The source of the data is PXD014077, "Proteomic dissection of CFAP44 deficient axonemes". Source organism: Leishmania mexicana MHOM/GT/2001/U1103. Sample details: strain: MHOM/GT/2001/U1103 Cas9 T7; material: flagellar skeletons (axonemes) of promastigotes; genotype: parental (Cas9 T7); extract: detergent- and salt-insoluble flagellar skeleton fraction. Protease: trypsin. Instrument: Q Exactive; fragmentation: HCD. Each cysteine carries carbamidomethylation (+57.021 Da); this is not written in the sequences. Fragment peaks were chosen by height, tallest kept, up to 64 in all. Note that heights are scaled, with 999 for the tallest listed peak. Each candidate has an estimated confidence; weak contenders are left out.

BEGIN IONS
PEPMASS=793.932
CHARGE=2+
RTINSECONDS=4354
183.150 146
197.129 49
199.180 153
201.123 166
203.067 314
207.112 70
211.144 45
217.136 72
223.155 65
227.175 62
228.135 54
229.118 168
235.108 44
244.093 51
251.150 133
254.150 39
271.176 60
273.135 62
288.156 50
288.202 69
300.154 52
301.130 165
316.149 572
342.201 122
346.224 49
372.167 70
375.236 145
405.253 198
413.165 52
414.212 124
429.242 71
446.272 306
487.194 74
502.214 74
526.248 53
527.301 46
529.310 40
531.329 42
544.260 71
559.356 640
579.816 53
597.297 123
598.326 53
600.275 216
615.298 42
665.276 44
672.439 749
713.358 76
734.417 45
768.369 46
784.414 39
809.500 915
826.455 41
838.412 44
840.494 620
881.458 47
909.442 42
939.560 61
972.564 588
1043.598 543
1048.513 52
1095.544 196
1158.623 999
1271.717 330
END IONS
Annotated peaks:
y2: 288.202
y3: 375.236
y4: 446.272
y5: 559.356
y6: 672.439
y7: 809.500
y7++: 405.253
y8: 972.564
y9: 1043.598
y10: 1158.623
y10++: 579.816
y11: 1271.717
b2: 203.067
b3: 316.149
b5: 544.260
b6: 615.298
y2-NH3: 271.176
b5-H2O: 526.248
a3: 288.156
LL-CO internal: 199.180
SL internal: 201.123
AY-CO internal: 207.112
HL-CO internal: 223.155
LL internal: 227.175
DL internal: 229.118
AY internal: 235.108
HL internal: 251.150
YH-CO internal: 273.135
LDA internal: 300.154
YH internal: 301.130
DLL internal: 342.201
AYH internal: 372.167
YHL internal: 414.212
DAYH internal: 487.194
Ranking:
#1 SDLLDAYHLLASLR (almost certain, 99%)
Mods: none | Chemical formula: C71H115N19O22 | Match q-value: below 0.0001 | Residues whose order the peaks leave open: S1-D2, L13-R14